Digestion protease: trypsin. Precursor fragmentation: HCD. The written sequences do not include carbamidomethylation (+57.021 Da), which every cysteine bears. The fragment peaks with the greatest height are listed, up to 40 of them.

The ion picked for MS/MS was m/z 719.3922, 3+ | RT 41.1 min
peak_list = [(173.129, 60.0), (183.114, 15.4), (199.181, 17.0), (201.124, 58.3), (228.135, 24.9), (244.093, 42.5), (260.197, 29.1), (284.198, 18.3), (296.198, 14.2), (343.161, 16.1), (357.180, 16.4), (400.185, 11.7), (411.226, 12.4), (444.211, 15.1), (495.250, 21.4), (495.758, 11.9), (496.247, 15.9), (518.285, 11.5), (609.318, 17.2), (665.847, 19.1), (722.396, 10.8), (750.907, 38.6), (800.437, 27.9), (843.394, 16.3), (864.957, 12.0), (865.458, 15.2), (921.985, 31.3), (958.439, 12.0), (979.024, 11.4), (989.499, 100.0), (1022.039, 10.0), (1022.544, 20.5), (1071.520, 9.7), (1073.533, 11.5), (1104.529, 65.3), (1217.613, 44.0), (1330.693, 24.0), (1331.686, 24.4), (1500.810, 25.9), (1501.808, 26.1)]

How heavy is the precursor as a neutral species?
Taking the proton mass 1.00728 off the m/z and then multiplying by 3 gives 2155.155 Da.

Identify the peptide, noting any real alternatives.
LSINEVGLLIDPMKDEELK
Confidence: secure, 99%

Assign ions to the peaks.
[(260.197, "y2"), (518.285, "y4"), (989.499, "y8"), (495.250, "y8 2+"), (1104.529, "y9"), (1217.613, "y10"), (609.318, "y10 2+"), (1330.693, "y11"), (665.847, "y11 2+"), (722.396, "y12 2+"), (1500.810, "y13"), (750.907, "y13 2+"), (800.437, "y14 2+"), (864.957, "y15 2+"), (921.985, "y16 2+"), (1022.039, "y18 2+"), (201.124, "b2"), (183.114, "b2-H2O"), (296.198, "b3-H2O"), (411.226, "b4-NH3"), (173.129, "a2"), (228.135, "IN internal"), (244.093, "NE internal"), (284.198, "GLL internal"), (343.161, "NEV internal"), (357.180, "INE internal"), (400.185, "NEVG internal"), (444.211, "SINE internal"), (865.458, "y15 2+ 13C"), (1022.544, "y18 2+ 13C"), (1331.686, "y11 13C"), (1501.808, "y13 13C")]